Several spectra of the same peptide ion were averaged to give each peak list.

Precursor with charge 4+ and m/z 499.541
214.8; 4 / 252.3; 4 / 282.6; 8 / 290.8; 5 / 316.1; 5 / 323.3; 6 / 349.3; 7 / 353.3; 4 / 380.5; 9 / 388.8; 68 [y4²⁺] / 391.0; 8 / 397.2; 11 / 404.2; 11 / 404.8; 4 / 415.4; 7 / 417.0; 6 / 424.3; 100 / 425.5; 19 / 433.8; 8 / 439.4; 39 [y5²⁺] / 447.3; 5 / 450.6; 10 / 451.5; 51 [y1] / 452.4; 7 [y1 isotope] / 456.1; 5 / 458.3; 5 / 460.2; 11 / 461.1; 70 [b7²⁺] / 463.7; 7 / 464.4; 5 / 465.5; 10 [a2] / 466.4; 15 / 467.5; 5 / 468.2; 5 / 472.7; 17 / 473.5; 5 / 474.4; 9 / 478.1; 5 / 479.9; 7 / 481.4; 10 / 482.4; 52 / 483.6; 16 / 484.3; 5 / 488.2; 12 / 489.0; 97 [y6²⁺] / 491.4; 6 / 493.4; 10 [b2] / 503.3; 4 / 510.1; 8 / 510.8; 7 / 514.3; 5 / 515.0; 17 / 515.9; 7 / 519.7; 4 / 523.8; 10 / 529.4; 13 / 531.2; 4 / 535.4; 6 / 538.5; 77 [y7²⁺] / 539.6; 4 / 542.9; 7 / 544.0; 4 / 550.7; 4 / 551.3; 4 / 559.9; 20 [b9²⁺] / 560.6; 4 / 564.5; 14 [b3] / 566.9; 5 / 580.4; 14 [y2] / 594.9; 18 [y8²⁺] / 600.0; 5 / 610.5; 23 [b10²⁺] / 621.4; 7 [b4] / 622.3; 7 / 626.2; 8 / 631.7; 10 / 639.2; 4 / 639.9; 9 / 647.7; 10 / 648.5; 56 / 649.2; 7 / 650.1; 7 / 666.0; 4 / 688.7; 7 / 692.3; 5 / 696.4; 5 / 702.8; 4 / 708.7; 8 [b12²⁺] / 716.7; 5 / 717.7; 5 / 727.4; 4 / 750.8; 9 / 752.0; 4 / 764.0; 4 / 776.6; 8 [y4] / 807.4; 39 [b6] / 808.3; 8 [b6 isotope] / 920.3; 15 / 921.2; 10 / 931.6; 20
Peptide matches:
- [iTRAQ8plex]-GMAGGEIVVTPVEK[iTRAQ8plex] (secure)
Modified residues: an iTRAQ 8-plex tag on the N-terminus and an iTRAQ 8-plex tag on K14
Matched intensity: 43%
Bonds covered: 10 of 13
Organism: Arabidopsis thaliana
Residues the ladder does not order: G1-M2, G5-E6, P11-V12

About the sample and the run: Source species: Arabidopsis thaliana. Dissociation method: CID. The fragment scans are low resolution (about ±0.5 m/z).